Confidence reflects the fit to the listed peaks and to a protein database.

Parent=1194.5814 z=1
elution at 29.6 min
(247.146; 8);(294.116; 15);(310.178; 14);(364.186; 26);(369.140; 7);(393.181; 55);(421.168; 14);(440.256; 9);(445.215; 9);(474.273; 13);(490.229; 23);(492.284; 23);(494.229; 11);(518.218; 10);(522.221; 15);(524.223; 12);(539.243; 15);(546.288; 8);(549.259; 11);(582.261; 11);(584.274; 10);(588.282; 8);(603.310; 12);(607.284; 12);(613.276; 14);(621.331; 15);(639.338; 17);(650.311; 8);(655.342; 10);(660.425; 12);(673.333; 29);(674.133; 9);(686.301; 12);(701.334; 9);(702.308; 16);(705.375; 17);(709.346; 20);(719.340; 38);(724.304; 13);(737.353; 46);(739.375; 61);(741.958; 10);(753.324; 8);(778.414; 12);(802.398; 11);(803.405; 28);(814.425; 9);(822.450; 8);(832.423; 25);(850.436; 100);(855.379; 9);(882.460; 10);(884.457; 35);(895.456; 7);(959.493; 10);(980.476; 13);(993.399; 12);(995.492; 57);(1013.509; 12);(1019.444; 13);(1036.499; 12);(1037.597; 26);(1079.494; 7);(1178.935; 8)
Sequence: TQYEKSLYY
How sure: very high
Alternative assignments: none found
PTMs: none
Monoisotopic mass: 1193.5605 Da
Matched intensity: 42%
Bond coverage: 6 of 8
Protein's organism: Homo sapiens
Stretches of unproven order: T1-Y3
Labelled peaks: b7 850.436, b8-18 995.492, b3 393.181, b6 737.353, b6-18 719.340, int(SLY) 364.186, b7-18 832.423, int(KSLY) 492.284, a6 709.346, b4 522.221, int(QYE) 421.168, b8 1013.509, y6 802.398, a4 494.229, y5-18 655.342, b5 650.311, a7 822.450

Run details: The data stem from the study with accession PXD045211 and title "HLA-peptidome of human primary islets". Derived from Homo sapiens. Islets lysed by bead beating in IGEPAL buffer; HLA-I complexes immunoprecipitated with W6/32 beads, peptides acid-eluted, 5 kDa filtered, C18 cleaned; nanoElute Aurora C18 60 min gradient on timsTOF SCP, DDA-PASEF. Conditions of this sample: material: pancreatic islets; clinical group: non-diabetic donor; treatment: none (untreated); extract: HLA class I-bound peptides (W6/32 immunoprecipitation). Prep note: protease digestion skipped. Analysis was carried out on timsTOF SCP.